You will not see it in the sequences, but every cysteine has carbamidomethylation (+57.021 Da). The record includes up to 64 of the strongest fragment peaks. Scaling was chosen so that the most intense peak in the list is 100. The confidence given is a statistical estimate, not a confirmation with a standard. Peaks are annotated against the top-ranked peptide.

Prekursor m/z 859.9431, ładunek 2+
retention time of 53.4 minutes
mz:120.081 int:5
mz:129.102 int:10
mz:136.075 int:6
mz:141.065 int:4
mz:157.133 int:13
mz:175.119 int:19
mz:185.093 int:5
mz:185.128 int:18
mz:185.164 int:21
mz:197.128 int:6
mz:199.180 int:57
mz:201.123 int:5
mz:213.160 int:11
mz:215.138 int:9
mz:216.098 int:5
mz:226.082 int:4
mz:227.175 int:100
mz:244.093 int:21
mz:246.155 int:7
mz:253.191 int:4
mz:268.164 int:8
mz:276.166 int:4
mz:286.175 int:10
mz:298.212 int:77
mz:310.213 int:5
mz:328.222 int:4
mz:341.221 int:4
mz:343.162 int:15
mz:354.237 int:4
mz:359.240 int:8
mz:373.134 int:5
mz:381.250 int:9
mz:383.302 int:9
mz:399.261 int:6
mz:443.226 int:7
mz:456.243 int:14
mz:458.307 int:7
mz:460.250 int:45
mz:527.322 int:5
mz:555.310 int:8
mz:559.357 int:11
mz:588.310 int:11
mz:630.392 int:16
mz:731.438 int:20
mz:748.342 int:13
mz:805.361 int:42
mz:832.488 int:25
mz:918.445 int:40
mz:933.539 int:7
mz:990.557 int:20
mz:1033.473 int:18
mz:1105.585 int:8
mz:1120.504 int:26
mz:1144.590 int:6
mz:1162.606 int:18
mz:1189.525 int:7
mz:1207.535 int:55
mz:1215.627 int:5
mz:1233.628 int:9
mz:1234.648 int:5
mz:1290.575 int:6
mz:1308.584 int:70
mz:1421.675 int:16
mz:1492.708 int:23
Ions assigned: 276.166 y2 +RT, 460.250 y4 +PS, 588.310 y5 +Q, 748.342 y6 +C, 805.361 y7 +G, 918.445 y8 +L, 1033.473 y9 +D, 1120.504 y10 +S, 1207.535 y11 +S, 1308.584 y12 +T, 1421.675 y13 +L, 1492.708 y14 +A, 227.175 b2 +LL, 298.212 b3 +A, 443.226 y4-NH3, 1189.525 y11-H2O, 1290.575 y12-H2O, 199.180 a2, 157.133 internal-LA-CO, 185.093 internal-PS, 185.128 internal-LA, 197.128 internal-LT-H2O, 215.138 internal-LT, 268.164 internal-ALT-H2O, 286.175 internal-ALT, 399.261 internal-LALT
Suggested sequence: LLALTSSDLGCQPSRT [confident]
Modified residues: only the fixed ones | Chemical formula: C71H123N21O26S | Precursor error: +2.8 ppm | Protein: Transmembrane protein 192 (TMEM192, Q8IY95) | Location: 256-271 | Observed mass: 1717.872 Da | Order taken from the database: P13-S14, R15-T16

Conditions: In terms of species, the sample is from Homo sapiens. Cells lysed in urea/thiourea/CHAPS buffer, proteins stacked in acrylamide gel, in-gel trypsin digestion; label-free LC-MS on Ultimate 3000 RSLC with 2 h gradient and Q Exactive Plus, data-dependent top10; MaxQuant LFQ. Enzyme used for proteolysis: trypsin. Fragmented by HCD.